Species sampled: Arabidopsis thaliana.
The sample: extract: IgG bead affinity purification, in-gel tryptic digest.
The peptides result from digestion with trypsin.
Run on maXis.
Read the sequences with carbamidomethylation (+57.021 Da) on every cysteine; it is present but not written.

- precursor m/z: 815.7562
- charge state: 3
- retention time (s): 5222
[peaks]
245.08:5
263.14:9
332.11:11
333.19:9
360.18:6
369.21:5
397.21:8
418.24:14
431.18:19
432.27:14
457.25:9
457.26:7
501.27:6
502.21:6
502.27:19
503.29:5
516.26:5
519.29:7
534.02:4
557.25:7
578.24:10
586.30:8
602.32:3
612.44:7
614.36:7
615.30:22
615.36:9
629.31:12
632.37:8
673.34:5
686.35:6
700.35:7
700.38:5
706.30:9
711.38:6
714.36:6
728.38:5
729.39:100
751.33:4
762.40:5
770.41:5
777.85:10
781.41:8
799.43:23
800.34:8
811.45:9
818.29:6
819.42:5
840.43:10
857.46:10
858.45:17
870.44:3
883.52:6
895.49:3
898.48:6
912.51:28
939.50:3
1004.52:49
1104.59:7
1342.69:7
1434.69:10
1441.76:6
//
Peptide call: VTDADIIALVSDEVFQPEAVWK, about even, 50%; else VTDADLIALVSDEVFQPEAVWK, about even, 50%
Interpreted peaks under the best match:
245.08,int(DE)
332.11,int(SDE)
333.19,y2
397.21,int(PEAV)
431.18,int(VSDE)
502.21,b5
503.29,y4
615.30,b6
711.38,y6-H2O
728.38,b7
729.39,y6
781.41,b8-H2O
799.43,b8
840.43,y7-NH3
857.46,y7
912.51,b9
1004.52,y8
1342.69,b13
1434.69,y12
1441.76,b14